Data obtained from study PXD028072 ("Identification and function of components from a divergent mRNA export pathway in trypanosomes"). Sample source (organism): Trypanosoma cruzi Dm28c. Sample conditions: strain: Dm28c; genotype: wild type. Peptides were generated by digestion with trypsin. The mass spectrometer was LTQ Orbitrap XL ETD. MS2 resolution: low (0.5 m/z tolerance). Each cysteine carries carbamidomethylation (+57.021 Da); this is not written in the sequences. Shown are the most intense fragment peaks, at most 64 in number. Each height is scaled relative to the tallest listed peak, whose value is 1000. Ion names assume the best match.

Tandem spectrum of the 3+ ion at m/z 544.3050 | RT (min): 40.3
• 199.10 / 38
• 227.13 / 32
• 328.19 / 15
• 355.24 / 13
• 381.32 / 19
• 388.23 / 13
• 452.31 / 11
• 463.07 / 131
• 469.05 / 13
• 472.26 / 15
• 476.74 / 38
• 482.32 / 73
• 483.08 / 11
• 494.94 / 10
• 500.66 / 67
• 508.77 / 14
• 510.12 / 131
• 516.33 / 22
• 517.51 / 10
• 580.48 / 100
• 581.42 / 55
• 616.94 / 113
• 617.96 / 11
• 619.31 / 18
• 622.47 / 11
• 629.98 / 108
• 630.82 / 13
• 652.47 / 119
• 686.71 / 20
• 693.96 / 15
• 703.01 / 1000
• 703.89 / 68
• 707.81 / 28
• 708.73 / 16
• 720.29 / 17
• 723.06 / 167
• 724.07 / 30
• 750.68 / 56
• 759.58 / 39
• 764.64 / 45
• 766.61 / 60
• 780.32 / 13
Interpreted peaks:
199.10: a2
227.13: b2
463.07: y15-H2O^3
616.94: y13^2
652.47: y14^2
703.01: y15^2
759.58: y16^2
Assignment: LLTAAAEAGLTSEAGKK (90%)
PTMs: none; Elemental formula: C70H123N19O25; Calculated mass: 1629.8938 Da; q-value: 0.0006